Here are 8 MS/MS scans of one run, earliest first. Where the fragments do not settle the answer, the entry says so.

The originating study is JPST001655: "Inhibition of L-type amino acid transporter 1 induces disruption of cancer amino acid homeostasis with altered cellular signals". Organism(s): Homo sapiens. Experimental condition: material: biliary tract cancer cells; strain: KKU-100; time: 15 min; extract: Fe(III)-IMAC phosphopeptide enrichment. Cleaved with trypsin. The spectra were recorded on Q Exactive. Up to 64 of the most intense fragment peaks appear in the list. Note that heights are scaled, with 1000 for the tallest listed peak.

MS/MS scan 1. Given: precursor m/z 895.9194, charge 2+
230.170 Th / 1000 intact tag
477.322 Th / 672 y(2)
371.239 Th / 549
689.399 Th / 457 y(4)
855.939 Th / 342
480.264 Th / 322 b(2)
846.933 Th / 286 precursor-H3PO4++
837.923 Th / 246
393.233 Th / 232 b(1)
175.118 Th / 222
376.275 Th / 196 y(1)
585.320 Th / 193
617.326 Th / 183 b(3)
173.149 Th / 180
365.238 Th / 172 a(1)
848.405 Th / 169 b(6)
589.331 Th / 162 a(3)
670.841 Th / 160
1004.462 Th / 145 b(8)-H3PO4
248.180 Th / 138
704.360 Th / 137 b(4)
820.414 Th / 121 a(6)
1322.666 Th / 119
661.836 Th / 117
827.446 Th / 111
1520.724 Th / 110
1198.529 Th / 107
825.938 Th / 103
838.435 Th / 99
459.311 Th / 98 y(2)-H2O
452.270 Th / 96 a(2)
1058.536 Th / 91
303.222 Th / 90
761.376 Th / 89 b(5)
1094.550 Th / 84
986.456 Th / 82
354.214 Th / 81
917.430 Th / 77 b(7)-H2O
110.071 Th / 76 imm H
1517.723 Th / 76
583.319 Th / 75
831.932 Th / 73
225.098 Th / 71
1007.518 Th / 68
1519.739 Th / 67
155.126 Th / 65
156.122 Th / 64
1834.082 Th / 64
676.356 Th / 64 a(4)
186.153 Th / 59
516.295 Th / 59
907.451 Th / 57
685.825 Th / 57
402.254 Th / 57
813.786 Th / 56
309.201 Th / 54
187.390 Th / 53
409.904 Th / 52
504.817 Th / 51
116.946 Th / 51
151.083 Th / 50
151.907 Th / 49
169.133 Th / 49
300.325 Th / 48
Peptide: [+229.1629]-YSHSGSSS[+79.9663]PDTK[+229.1629] (85%) or [+229.1629]-YSHSGSS[+79.9663]SPDTK[+229.1629] (10%)
Localization is not certain.

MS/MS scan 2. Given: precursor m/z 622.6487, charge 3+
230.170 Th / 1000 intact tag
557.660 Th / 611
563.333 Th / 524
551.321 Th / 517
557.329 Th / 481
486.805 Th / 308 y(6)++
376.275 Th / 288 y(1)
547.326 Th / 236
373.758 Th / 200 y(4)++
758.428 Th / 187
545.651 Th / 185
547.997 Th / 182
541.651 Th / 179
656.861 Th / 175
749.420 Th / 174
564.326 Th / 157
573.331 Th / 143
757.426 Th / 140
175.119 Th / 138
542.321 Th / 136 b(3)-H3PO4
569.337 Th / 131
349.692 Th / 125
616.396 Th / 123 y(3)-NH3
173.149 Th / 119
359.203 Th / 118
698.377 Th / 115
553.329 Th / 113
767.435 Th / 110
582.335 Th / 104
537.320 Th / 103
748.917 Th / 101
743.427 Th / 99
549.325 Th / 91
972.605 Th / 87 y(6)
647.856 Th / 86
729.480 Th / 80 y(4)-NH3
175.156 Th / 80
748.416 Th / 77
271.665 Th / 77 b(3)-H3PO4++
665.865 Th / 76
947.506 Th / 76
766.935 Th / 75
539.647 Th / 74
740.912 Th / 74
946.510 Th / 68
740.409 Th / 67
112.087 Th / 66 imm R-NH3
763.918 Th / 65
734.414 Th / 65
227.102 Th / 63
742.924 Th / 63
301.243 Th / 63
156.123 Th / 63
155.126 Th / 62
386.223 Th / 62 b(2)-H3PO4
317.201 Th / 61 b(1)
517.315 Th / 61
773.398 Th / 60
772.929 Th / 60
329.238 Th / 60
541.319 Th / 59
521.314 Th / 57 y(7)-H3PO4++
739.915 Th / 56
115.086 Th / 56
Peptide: [+229.1629]-SS[+79.9663]RSS[+79.9663]PELTRK[+229.1629] (70%) or [+229.1629]-SSRS[+79.9663]S[+79.9663]PELTRK[+229.1629] (15%) or [+229.1629]-SS[+79.9663]RS[+79.9663]SPELTRK[+229.1629] (10%)
Localization is not certain.

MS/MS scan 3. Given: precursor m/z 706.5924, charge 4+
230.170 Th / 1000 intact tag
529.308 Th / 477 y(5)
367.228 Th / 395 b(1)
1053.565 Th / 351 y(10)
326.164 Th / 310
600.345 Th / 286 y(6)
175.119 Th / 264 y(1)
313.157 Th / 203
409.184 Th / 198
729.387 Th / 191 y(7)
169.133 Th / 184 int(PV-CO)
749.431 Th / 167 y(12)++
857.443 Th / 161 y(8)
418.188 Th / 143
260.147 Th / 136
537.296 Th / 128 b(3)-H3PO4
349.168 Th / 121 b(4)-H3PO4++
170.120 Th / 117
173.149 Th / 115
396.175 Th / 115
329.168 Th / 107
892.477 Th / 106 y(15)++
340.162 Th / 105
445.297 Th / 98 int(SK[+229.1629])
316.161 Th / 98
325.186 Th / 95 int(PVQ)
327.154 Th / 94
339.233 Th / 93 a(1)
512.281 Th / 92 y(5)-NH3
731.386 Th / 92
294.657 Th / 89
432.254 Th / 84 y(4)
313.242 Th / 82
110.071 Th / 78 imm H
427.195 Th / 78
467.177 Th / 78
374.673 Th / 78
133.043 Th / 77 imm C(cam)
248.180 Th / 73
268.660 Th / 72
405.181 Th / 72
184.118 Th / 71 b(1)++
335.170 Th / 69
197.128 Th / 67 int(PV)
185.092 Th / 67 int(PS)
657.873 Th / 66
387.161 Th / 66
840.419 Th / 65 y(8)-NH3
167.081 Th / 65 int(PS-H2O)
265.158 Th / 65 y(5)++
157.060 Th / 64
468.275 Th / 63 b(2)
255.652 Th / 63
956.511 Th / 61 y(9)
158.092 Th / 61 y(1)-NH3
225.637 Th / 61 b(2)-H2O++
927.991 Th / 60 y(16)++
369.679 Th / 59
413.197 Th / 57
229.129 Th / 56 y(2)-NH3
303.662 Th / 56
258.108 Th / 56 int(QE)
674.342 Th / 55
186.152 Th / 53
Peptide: [+229.1629]-HTS[+79.9663]C[+57.0215]SSAGNDSK[+229.1629]PVQEAPSVAR (75%) or [+229.1629]-HTSC[+57.0215]S[+79.9663]SAGNDSK[+229.1629]PVQEAPSVAR (10%) or [+229.1629]-HTSC[+57.0215]SS[+79.9663]AGNDSK[+229.1629]PVQEAPSVAR (5%) or [+229.1629]-HT[+79.9663]SC[+57.0215]SSAGNDSK[+229.1629]PVQEAPSVAR (5%)
Localization is not certain.

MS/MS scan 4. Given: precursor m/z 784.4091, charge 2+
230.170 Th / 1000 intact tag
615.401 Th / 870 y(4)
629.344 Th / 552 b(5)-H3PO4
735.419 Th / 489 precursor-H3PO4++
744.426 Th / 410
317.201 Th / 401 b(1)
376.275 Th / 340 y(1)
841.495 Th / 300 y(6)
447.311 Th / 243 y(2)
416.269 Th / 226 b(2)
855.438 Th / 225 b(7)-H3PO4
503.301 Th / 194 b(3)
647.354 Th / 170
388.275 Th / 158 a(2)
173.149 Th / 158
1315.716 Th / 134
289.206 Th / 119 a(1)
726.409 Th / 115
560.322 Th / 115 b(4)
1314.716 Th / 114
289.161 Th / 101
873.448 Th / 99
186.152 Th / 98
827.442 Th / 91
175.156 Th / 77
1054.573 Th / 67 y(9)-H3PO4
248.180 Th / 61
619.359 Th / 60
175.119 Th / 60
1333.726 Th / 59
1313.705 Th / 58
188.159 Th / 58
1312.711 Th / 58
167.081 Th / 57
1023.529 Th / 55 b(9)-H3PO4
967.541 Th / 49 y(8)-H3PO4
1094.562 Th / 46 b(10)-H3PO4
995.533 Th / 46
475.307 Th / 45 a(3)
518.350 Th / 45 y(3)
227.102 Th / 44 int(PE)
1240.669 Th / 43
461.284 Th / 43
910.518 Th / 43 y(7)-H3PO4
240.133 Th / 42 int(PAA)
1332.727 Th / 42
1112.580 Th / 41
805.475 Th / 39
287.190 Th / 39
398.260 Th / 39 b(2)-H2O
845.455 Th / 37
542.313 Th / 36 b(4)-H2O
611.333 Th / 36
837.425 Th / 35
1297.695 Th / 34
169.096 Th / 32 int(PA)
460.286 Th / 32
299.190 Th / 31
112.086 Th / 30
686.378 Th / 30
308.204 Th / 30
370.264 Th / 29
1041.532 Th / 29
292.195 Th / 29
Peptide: [+229.1629]-SVSGS[+79.9663]PEPAAK[+229.1629] (99%)

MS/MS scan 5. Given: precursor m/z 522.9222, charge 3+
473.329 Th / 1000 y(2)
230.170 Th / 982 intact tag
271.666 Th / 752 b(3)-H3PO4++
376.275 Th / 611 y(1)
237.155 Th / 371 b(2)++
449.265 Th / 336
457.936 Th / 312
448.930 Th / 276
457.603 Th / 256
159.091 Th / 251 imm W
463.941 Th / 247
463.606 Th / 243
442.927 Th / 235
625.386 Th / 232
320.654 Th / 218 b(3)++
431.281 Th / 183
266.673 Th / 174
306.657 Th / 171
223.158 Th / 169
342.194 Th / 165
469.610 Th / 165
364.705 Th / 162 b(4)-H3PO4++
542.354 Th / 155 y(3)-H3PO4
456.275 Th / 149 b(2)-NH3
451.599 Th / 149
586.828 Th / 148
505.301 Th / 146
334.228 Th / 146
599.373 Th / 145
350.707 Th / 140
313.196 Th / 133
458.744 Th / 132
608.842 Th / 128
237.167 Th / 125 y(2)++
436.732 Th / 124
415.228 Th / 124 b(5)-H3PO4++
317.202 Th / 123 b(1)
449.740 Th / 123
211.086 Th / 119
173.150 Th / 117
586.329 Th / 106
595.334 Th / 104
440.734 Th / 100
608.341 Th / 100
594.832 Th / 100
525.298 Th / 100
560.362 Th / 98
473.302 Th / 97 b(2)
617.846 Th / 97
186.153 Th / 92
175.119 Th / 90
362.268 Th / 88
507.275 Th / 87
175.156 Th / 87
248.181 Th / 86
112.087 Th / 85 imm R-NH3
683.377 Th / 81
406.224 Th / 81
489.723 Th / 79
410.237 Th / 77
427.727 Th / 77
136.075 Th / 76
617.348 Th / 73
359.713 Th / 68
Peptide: [+229.1629]-SRS[+79.9663]WTS[+79.9663]PK[+229.1629] (85%) or [+229.1629]-SRS[+79.9663]WT[+79.9663]SPK[+229.1629] (10%)
Localization is not certain.

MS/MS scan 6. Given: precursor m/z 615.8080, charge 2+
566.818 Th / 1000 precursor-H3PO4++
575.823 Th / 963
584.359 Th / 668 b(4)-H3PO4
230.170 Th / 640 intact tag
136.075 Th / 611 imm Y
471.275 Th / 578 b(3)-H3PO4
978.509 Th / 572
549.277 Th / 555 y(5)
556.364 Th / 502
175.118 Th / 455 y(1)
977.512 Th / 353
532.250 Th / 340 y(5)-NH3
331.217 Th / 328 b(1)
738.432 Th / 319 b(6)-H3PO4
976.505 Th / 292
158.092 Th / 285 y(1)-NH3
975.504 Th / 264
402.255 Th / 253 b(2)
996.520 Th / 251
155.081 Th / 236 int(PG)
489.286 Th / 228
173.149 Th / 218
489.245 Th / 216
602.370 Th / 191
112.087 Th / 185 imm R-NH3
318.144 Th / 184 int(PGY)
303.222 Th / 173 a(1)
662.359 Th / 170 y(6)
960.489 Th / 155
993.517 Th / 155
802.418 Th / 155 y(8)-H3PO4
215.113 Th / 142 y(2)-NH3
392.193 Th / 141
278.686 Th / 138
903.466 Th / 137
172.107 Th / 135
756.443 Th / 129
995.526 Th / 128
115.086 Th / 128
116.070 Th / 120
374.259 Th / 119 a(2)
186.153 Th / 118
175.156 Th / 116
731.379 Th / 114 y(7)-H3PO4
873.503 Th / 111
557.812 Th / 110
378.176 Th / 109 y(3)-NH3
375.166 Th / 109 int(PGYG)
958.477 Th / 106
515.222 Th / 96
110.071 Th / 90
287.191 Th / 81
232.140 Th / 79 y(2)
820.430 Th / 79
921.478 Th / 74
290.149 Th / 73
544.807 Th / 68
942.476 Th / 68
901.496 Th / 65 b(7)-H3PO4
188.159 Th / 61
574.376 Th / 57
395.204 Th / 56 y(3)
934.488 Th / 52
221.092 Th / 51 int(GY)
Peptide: [+229.1629]-TAS[+79.9663]LPGYGR (99%)

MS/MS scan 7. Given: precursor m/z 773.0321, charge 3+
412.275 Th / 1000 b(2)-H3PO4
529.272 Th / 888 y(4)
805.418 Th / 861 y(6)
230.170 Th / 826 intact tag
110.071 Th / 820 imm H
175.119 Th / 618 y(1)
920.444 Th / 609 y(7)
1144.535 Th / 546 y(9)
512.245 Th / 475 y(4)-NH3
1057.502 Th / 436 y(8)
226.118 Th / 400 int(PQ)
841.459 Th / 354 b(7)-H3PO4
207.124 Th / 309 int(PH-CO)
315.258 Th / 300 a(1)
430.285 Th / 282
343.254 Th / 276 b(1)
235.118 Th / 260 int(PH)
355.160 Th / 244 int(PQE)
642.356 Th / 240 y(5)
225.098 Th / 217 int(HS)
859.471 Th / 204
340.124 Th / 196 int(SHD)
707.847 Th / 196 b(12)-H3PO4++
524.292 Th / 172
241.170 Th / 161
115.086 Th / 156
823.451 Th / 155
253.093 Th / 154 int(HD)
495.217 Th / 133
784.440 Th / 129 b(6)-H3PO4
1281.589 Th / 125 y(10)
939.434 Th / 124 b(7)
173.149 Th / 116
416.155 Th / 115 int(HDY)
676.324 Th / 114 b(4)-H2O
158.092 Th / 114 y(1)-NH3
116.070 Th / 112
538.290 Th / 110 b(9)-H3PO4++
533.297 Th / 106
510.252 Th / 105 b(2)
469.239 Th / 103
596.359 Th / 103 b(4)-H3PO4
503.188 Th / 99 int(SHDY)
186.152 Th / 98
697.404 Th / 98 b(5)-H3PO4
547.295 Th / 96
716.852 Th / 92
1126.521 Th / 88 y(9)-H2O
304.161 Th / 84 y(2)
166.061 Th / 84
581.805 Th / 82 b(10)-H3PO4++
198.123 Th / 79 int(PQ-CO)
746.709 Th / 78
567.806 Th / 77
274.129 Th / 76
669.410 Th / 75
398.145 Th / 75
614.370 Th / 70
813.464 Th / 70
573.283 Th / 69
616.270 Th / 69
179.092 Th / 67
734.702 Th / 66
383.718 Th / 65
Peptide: [+229.1629]-LS[+79.9663]PSTSGPHSHDYLPQER (65%) or [+229.1629]-LSPSTS[+79.9663]GPHSHDYLPQER (15%) or [+229.1629]-LSPST[+79.9663]SGPHSHDYLPQER (15%)
Localization is not certain.

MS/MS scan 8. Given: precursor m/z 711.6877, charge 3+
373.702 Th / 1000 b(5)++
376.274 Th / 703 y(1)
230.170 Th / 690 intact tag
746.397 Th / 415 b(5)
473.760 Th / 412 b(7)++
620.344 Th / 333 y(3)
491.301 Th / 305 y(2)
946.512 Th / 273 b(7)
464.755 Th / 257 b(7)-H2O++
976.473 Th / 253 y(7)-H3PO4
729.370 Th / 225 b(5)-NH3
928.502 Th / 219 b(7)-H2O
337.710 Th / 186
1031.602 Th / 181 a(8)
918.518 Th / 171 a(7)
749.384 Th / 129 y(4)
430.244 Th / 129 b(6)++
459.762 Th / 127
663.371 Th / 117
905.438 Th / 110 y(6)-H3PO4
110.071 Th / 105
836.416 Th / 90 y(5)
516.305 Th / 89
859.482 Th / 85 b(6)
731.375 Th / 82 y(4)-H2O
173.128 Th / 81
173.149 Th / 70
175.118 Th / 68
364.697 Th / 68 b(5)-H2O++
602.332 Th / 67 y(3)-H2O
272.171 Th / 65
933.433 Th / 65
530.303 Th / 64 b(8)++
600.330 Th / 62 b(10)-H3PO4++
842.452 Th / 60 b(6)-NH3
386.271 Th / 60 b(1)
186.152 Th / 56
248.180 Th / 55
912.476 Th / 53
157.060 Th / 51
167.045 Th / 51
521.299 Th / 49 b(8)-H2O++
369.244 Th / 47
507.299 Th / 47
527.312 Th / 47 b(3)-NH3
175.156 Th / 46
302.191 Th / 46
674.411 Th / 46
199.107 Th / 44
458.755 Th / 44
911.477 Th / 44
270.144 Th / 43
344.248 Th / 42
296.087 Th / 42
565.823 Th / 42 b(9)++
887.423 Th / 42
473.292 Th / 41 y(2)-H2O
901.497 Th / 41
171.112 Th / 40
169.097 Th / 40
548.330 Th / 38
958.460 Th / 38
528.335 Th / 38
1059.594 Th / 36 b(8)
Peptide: [+229.1629]-RASSDLSIAS[+79.9663]SEEDK[+229.1629] (98%)